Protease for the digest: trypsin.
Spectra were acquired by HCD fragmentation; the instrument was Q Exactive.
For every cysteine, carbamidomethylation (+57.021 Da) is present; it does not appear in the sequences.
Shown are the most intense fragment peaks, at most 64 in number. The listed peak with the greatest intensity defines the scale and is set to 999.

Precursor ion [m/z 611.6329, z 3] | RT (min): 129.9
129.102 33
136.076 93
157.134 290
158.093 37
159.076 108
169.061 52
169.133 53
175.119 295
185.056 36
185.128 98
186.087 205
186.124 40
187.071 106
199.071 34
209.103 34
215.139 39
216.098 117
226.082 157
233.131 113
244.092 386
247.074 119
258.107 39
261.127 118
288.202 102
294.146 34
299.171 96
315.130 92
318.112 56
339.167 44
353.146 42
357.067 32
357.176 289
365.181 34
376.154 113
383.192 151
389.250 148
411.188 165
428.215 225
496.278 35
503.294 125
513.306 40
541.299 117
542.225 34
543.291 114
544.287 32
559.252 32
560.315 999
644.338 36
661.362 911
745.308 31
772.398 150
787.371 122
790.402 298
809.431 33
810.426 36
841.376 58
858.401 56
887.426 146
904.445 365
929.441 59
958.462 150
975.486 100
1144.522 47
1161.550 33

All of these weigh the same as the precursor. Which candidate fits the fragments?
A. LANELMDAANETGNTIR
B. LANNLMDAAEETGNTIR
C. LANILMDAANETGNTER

Answer: A
Matched b and y ion counts: 17 for A, 9 for B and 4 for C.

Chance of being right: 99%
Peak labels:
157.134	a2
158.093	y1-NH3
159.076	internal TG
175.119	y1
185.128	b2
186.087	internal AN
186.124	y3-H2O²⁺
187.071	internal DA
215.139	internal TI
216.098	internal NT
226.082	internal NE-H2O
244.092	internal NE
247.074	internal MD
258.107	internal DAA
288.202	y2
299.171	b3
315.130	internal ANE
318.112	internal MDA
339.167	internal NEL-H2O
357.176	internal NEL
389.250	y3
411.188	b4-NH3
428.215	b4
503.294	y4
513.306	a5
541.299	b5
543.291	y5-NH3
560.315	y5
644.338	y6-NH3
661.362	y6
772.398	y7-H2O
787.371	b7
790.402	y7
841.376	b8-NH3
858.401	b8
887.426	y8-NH3
904.445	y8
929.441	b9
958.462	y9-NH3
975.486	y9
1144.522	y11-NH3
1161.550	y11